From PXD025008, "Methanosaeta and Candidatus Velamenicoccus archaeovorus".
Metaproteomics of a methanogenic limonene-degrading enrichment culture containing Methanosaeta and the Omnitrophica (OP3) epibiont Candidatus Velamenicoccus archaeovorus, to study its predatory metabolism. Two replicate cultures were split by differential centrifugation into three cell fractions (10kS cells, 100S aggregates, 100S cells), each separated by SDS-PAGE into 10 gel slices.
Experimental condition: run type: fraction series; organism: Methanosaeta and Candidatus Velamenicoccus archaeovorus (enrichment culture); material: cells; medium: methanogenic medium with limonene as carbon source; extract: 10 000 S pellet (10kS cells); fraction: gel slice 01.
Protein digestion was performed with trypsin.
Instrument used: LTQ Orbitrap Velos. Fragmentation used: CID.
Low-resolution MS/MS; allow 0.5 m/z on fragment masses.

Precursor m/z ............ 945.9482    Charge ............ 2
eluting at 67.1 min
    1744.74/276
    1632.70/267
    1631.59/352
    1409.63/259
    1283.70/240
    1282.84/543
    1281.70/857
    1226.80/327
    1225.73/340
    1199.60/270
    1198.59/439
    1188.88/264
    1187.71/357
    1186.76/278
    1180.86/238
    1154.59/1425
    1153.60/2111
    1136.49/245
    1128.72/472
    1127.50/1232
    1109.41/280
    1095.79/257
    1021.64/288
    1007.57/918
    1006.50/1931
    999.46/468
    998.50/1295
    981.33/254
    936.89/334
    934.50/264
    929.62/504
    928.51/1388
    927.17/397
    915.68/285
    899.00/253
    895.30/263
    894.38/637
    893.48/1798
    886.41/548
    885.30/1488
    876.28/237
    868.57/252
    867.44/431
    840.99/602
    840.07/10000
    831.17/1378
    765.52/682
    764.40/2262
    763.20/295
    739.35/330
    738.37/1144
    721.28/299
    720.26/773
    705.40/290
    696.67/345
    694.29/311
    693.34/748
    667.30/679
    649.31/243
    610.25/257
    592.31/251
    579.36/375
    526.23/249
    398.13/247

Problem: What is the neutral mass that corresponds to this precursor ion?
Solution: M = (m/z − 1.00728) × 2 = 1889.882 Da.

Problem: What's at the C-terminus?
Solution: Lysine (K)

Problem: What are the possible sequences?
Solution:
1) (pyro)-QTPGDQGAFLEANDGFLK (prob. 0.99)

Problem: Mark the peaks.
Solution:
579.36: y5
592.31: b6-H2O
610.25: b6
649.31: b7-H2O
667.30: b7
693.34: y6
694.29: y6 13C
705.40: y13 2+
720.26: b8-H2O
738.37: b8
739.35: b8 13C
764.40: y7
765.52: y7 13C
831.17: y16-H2O 2+
840.07: y16 2+
867.44: b9-H2O
868.57: b9-H2O 13C
885.30: b9
886.41: b9 13C
893.48: y8
894.38: y8 13C
998.50: b10
999.46: b10 13C
1006.50: y9
1007.57: y9 13C
1109.41: b11-H2O
1127.50: b11
1136.49: y10-NH3
1153.60: y10
1154.59: y10 13C
1198.59: b12
1199.60: b12 13C
1281.70: y12
1282.84: y12 13C
1631.59: b16
1632.70: b16 13C
1744.74: b17

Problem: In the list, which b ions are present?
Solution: b6, b7, b8, b9, b10, b11, b12, b16 and b17.